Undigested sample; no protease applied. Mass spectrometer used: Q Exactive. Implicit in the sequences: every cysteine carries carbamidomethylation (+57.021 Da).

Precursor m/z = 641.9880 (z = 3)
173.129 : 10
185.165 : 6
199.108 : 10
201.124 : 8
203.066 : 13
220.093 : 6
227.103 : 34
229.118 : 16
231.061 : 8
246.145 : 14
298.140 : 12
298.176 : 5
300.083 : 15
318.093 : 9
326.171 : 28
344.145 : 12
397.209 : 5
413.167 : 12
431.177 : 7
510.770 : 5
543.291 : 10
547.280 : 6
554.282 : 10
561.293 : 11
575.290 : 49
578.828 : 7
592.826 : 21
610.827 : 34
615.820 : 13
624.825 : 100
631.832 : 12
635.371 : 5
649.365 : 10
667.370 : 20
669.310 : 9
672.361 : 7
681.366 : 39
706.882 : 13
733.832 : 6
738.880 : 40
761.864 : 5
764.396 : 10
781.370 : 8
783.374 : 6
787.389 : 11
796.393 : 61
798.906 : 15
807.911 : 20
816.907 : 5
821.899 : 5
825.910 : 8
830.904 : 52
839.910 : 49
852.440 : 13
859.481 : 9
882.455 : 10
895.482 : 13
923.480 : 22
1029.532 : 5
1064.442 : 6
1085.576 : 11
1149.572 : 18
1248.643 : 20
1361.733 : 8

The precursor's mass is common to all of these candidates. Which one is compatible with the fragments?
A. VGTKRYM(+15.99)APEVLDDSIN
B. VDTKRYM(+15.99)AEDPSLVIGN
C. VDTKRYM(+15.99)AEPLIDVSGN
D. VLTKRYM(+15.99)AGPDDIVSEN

Best fit: A

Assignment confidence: firm
Peak labels:
246.15 → y2 +IN
852.44 → b7
923.48 → b8 +A
510.77 → b9(2+) +P
1149.57 → b10 +E
575.29 → b10(2+)
1248.64 → b11 +V
624.83 → b11(2+)
1361.73 → b12 +L
681.37 → b12(2+)
738.88 → b13(2+) +D
796.39 → b14(2+) +D
839.91 → b15(2+) +S
229.12 → y2-NH3
431.18 → y4-NH3
859.48 → b8-CH4SO
1085.58 → b10-CH4SO
615.82 → b11-H2O(2+)
672.36 → b12-H2O(2+)
787.39 → b14-H2O(2+)
830.90 → b15-H2O(2+)
895.48 → a8
173.13 → internal SI-CO
199.11 → internal PE-CO
201.12 → internal SI
203.07 → internal DS
227.10 → internal PE
231.06 → internal DD
298.14 → internal APE
300.08 → internal DDS-H2O
318.09 → internal DDS
326.17 → internal PEV
344.15 → internal LDD
397.21 → internal APEV
554.28 → internal PEVLD
669.31 → internal PEVLDD